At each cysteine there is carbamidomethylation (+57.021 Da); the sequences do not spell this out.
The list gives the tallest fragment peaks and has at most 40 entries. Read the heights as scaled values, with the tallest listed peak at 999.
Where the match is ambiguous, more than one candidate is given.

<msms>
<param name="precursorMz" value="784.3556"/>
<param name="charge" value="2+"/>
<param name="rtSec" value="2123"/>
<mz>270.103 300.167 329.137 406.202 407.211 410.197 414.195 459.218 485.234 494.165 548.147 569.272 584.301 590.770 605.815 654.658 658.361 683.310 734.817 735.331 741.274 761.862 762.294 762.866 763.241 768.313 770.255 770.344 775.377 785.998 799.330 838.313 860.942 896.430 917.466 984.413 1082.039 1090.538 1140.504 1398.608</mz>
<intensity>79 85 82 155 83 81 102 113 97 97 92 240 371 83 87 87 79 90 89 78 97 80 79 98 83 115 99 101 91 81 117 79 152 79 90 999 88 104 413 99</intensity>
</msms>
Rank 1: VAADAGVWDNYCVK
Confidence in the match: 90%
Modifications: only the fixed ones
Chemical formula: C69H102N18O22S
Calculated mass: 1566.7137 Da
Intensity explained: 47%
Bonds covered: 7 of 13
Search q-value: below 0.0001
Neutral mass: 1566.697 Da
Order taken from the database: A2-A5, W8-D9, C12-K14
Ions assigned: 984.413 y7+, 1140.504 y9+, 584.301 b7+, 569.272 y4+, 406.202 y3+, 485.234 b6+, 683.310 y5+, 734.817 y13++, 410.197 b5-H2O+

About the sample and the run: Recorded for this sample: organism: Macaca fascicularis; material: sperm. Peptides were produced with trypsin as the protease. Data were collected on timsTOF Pro.